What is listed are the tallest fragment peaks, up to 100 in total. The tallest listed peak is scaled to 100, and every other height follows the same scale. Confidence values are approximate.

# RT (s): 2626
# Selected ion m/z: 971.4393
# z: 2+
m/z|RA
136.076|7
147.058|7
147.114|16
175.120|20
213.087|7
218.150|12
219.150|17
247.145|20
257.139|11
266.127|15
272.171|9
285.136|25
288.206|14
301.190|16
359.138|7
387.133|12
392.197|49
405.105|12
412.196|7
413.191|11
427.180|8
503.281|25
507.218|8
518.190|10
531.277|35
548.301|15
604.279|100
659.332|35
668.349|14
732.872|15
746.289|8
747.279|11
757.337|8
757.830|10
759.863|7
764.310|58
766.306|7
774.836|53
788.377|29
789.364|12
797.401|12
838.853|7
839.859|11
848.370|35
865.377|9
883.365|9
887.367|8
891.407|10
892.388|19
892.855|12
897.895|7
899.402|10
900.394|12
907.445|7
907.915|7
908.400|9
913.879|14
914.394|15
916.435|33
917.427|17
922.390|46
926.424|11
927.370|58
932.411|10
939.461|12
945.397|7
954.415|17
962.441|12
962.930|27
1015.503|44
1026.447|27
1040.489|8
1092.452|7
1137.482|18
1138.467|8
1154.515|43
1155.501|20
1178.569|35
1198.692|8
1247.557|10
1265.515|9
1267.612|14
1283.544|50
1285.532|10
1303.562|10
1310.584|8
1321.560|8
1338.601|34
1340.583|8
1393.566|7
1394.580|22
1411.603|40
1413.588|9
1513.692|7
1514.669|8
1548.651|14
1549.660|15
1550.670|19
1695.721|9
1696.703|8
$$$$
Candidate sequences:
1. FVFHQEQVYC[Carbamidomethyl]PDC[Propionamide]AK [0.90]
PTMs: carbamidomethylation on C10 and propionamide on C13 | Molecular formula: C87H124N22O25S2 | Calculated monoisotopic mass: 1940.8549 Da | Mass error: +4.7 ppm | Matched intensity: 61% | Cleavages seen: 14 of 14 | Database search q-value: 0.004 | Stretches of unproven order: none
Labelled peaks:
604.28  y5+
927.37  y7+
764.31  y6+
774.84  y12++
1283.54  y10+
392.20  y3+
1015.50  b8+
1411.60  y11+
659.33  b5+
531.28  b4+
848.37  y13++
1178.57  b9+
1338.60  b10+
916.44  b7+
788.38  b6+
1026.45  y8+
962.93  p-NH3++
503.28  a4+
285.14  FH internal
1394.58  y11-NH3+
247.15  b2+
1550.67  b12+
1137.48  y9-NH3+
219.15  a2+
147.11  y1+
1549.66  y12+ iso1
266.13  HQ internal
1548.65  y12+
962.44  p-H2O++
218.15  y2+
387.13  PDC[Propionamide] internal
257.14  FH-CO internal
747.28  y6-NH3+
839.86  y13-NH3++
899.40  b7-NH3+
1695.72  y13+
1321.56  b10-NH3+
507.22  y4+
213.09  PD internal
136.08  imm. Y
897.90  y14++

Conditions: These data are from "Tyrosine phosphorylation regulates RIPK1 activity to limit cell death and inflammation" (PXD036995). organism=Homo sapiens. The study asks how tyrosine phosphorylation of RIPK1 regulates TNF-induced cell death and inflammation. For the proteomics part, Flag-tagged human RIPK1 was overexpressed in HEK293T cells and immunoprecipitated to identify associated proteins, including candidate kinases, by LC-MS/MS of excised gel bands. Enzymatic digestion was performed using trypsin. Spectra were acquired by HCD fragmentation; the instrument was Orbitrap Fusion.